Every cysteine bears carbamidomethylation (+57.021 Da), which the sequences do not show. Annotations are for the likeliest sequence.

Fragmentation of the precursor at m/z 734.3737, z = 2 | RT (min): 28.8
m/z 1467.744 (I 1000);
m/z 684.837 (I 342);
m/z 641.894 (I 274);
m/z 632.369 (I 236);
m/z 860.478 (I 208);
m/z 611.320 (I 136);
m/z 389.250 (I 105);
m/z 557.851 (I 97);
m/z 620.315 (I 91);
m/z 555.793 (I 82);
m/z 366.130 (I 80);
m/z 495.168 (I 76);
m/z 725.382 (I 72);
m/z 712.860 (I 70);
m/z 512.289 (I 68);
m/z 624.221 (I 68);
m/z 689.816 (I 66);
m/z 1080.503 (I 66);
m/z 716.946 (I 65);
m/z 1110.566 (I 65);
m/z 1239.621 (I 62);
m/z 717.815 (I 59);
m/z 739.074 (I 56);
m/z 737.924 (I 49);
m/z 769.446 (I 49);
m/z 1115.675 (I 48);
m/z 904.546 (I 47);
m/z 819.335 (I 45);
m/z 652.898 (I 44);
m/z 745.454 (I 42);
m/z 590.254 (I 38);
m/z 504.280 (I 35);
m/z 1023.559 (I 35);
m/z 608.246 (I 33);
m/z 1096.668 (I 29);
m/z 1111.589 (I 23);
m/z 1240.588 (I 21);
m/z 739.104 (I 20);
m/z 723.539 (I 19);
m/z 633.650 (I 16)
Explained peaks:
| m/z | ion |
|---|---|
| 389.250 | y(3) |
| 504.280 | y(4) |
| 632.369 | y(5) |
| 745.454 | y(6) |
| 860.478 | y(7) |
| 1023.559 | y(8) |
| 1110.566 | y(9) |
| 555.793 | y(9)^2 |
| 1239.621 | y(10) |
| 620.315 | y(10)^2 |
| 684.837 | y(11)^2 |
| 608.246 | b(5) |
| 611.320 | y(10)-18^2 |
| 590.254 | b(5)-18 |
| 366.130 | internal SYD |
| 495.168 | internal ESYD |
Peptide call: VEESYDLKDTLR
Reliability: 99%
Molecular formula: C63H102N16O24 | Calculated monoisotopic mass: 1466.7253 Da | Mass error: +5.1 ppm | Bond coverage: 9 of 11 | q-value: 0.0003

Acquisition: Digestion enzyme: trypsin. Which instrument? Q Exactive.